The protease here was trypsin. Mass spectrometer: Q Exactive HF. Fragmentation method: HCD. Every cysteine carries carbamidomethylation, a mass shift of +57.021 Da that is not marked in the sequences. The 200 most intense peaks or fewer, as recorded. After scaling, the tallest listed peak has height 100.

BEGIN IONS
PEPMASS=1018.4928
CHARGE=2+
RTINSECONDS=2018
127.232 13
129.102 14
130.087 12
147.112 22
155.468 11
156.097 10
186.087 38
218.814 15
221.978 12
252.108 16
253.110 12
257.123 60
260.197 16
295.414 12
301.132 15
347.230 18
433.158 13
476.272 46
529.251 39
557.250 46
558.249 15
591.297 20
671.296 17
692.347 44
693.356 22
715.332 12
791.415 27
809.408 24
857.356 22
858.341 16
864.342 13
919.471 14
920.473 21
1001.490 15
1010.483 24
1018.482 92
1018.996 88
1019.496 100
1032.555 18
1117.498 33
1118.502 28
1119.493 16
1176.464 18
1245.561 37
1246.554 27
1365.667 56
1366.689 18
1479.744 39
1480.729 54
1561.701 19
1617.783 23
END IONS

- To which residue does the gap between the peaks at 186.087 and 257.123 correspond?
  Taking the difference yields 71.036, in agreement with alanine (A), residue mass 71.037.

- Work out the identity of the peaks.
  y1 = 147.112, y2 = 260.197, y3 = 347.230, y4 = 476.272, y5 = 591.297, y6 = 692.347, y7 = 791.415, y8 = 919.471, y9 = 1032.555, y12 = 1365.667, y13 = 1479.744, b2 = 186.087, b3 = 257.123, b5 = 557.250, b6 = 671.296, b8 = 857.356, b10 = 1117.498, b11 = 1245.561, y1-H2O = 129.102, y1-NH3 = 130.087, a5 = 529.251, precursor 2+ = 1018.482, internal-HN = 252.108, internal-YH = 301.132, internal-TDES = 433.158, b5 iso1 = 558.249, y6 iso1 = 693.356, b10 iso1 = 1118.502, b11 iso1 = 1246.554

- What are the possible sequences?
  {"ANAYHNGEFIQVTDESLK": "firm, 99%"}

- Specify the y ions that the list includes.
  y1, y2, y3, y4, y5, y6, y7, y8, y9, y12 and y13.

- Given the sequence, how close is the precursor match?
  The m/z calculates to 1018.4896, so the error is +3.1 ppm.

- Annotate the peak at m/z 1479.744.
  The peak at m/z 1479.744 is assigned to y13, which represents the last 13 residues (NGEFIQVTDESLK), charge 1+.

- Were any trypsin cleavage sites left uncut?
  No site was missed.